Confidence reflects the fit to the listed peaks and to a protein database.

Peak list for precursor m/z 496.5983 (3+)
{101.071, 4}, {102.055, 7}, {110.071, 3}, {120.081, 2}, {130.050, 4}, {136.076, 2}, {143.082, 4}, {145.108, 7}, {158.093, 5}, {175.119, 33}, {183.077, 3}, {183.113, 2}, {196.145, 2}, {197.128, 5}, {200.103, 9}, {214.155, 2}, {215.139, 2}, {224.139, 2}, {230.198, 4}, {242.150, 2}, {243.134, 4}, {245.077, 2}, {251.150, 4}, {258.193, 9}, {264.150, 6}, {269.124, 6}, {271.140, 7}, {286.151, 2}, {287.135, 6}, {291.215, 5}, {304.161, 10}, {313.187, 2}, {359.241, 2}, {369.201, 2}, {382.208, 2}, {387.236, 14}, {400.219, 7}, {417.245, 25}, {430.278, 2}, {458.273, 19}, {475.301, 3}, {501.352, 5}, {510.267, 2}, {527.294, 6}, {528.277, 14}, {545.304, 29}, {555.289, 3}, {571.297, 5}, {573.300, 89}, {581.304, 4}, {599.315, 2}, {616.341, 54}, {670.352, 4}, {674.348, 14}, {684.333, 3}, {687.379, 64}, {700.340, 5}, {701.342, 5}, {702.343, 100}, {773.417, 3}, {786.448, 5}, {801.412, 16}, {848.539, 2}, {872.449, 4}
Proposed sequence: (+144.10)-LEADEVAAQLER
Confidence in the match: high, 99%
Also possible: none
Mods: an iTRAQ 4-plex tag on the N-terminus
Elemental formula: C60[13C]3H106N17[15N]O23
Intensity explained: 89%
Cleavages seen: 11 of 11
Ion assignments: 101.071: immonium Q | 102.055: immonium E | 143.082: internal-AA | 145.108: cleaved tag | 158.093: y1-NH3 | 175.119: y1 | 200.103: internal-AQ | 214.155: internal-QL-CO | 215.139: internal-LE-CO | 230.198: a1 | 242.150: internal-QL | 243.134: internal-LE | 245.077: internal-DE | 258.193: b1 | 264.150: y4-H2O^2+ | 271.140: internal-AAQ | 286.151: y2-H2O | 287.135: y2-NH3 | 304.161: y2 | 313.187: internal-AQL | 359.241: a2 | 387.236: b2 | 400.219: y3-NH3 | 417.245: y3 | 430.278: a3 | 458.273: b3 | 527.294: y4-H2O | 528.277: y4-NH3 | 545.304: y4 | 555.289: b4-H2O | 573.300: b4 | 599.315: y5-NH3 | 616.341: y5 | 670.352: y6-NH3 | 674.348: a5 | 684.333: b5-H2O | 687.379: y6 | 702.343: b5 | 773.417: a6 | 786.448: y7 | 801.412: b6 | 872.449: b7

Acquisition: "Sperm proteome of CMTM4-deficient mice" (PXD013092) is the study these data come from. The biological source of the sample is Mus musculus. The sample: material: sperm; itraq mix: Cmtm4 knockout and wild type. Digestion was done with trypsin. The experiment used Q Exactive as its mass spectrometer.